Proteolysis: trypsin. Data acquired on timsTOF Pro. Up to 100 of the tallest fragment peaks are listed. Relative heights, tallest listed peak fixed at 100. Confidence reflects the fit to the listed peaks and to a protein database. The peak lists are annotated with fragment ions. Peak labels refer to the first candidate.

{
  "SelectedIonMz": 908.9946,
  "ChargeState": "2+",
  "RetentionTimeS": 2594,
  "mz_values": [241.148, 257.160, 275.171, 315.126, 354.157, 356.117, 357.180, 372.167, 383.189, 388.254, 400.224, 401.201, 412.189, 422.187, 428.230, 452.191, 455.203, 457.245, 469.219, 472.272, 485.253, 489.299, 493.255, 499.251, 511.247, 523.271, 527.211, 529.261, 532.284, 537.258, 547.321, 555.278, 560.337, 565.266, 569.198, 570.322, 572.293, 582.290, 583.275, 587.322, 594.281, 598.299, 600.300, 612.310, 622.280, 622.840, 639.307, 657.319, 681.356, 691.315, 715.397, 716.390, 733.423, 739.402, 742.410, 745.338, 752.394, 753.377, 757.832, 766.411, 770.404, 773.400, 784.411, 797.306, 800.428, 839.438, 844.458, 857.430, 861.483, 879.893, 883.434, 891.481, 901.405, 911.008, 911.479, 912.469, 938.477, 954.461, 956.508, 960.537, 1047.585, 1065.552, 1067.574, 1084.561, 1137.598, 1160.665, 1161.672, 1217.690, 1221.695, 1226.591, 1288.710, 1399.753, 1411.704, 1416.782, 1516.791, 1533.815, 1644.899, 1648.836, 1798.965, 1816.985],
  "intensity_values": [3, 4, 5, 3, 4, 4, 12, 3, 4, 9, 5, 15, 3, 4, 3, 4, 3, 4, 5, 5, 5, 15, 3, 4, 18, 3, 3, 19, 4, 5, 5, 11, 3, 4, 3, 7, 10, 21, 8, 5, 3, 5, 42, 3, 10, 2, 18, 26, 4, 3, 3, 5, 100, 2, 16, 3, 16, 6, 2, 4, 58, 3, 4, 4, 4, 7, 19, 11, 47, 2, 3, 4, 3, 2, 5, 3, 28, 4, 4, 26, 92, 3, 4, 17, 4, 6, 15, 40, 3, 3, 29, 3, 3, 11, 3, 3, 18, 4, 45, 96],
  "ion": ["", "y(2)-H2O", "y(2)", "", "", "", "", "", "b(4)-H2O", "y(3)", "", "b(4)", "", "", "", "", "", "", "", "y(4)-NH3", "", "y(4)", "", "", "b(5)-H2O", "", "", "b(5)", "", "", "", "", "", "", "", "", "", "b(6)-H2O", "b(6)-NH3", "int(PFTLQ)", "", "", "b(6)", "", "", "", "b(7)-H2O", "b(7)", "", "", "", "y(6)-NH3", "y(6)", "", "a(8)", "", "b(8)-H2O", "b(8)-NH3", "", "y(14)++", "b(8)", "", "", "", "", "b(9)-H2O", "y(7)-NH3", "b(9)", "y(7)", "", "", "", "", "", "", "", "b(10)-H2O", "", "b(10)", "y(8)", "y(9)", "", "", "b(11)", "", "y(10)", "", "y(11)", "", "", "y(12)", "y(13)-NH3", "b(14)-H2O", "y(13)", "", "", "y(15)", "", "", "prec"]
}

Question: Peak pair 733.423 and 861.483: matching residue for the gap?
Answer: That is a gap of 128.060, so it matches glutamine (Q) (residue mass 128.059).

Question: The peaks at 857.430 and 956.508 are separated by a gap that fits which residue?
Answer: Spacing 99.078 -> valine (V), residue mass 99.068.

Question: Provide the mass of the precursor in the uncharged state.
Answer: Take the m/z, subtract 1.00728, multiply what remains by 2, and you get 1815.975 Da.

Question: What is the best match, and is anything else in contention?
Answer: TALDQAGISVQPFTLQK (very strong, 99%)

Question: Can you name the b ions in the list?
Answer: b4, b5, b6, b7, b8, b9, b10 and b11.

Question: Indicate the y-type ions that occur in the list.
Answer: y2, y3, y4, y6, y7, y8, y9, y10, y11, y12, y13, y14 and y15.